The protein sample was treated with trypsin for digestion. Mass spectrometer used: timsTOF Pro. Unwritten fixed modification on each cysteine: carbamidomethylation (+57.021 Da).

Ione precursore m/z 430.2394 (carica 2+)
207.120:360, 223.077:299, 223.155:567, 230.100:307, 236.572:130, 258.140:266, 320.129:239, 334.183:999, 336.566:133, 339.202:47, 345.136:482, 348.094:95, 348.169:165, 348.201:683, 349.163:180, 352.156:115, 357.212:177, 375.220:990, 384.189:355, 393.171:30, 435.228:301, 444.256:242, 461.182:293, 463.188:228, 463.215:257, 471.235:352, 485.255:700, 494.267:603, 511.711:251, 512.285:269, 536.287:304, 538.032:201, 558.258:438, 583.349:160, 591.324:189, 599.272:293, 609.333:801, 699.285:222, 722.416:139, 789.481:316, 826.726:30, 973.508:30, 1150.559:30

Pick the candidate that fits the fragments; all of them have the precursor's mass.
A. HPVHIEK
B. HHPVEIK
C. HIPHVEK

Answer: C
b and y ions matched to peaks: 2 for A, 1 for B and 6 for C.

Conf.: 90%
Annotated peaks: y3 +VEK = 375.220; y4 +H = 512.285; y5 +P = 609.333; y6 +I = 722.416; b3 +HIP = 348.201; b4 +H = 485.255; y2-H2O = 258.140; y3-H2O = 357.212; y4-H2O = 494.267; y5-H2O = 591.324; a2 = 223.155